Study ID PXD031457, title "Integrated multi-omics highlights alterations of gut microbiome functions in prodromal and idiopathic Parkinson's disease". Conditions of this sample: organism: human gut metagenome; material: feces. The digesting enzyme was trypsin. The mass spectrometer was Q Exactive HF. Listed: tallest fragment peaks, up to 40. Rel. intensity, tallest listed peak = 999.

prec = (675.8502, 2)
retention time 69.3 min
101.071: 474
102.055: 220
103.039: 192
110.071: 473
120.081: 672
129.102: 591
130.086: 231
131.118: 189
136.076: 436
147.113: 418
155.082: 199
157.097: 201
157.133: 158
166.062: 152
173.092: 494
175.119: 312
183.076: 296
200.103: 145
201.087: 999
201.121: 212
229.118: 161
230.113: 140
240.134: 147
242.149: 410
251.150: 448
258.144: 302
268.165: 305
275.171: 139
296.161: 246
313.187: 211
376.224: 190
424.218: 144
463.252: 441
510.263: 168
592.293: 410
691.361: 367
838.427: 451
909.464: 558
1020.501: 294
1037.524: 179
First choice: EAIQAFVESTQK
Match confidence: 99%
Chemical formula: C59H95N15O21; Share of listed intensity explained: 73%; Cleavages seen: 9 of 11; Order taken from the database: E1-A2, S9-T10
Annotated peaks:
101.071: 474 immonium Q
102.055: 220 a1
103.039: 192 ?
110.071: 473 ?
120.081: 672 immonium F
129.102: 591 y1-H2O
130.086: 231 y1-NH3
131.118: 189 ?
136.076: 436 ?
147.113: 418 y1
155.082: 199 ?
157.097: 201 ?
157.133: 158 ?
166.062: 152 ?
173.092: 494 a2
175.119: 312 ?
183.076: 296 b2-H2O
200.103: 145 int QA
201.087: 999 b2
201.121: 212 int VE-CO
229.118: 161 int VE
230.113: 140 int TQ
240.134: 147 ?
242.149: 410 int IQ
251.150: 448 ?
258.144: 302 y2-NH3
268.165: 305 ?
275.171: 139 y2
296.161: 246 b3-H2O
313.187: 211 int AIQ
376.224: 190 ?
424.218: 144 b4-H2O
463.252: 441 y4
510.263: 168 y9-H2O^2
592.293: 410 y5
691.361: 367 y6
838.427: 451 y7
909.464: 558 y8
1020.501: 294 y9-NH3
1037.524: 179 y9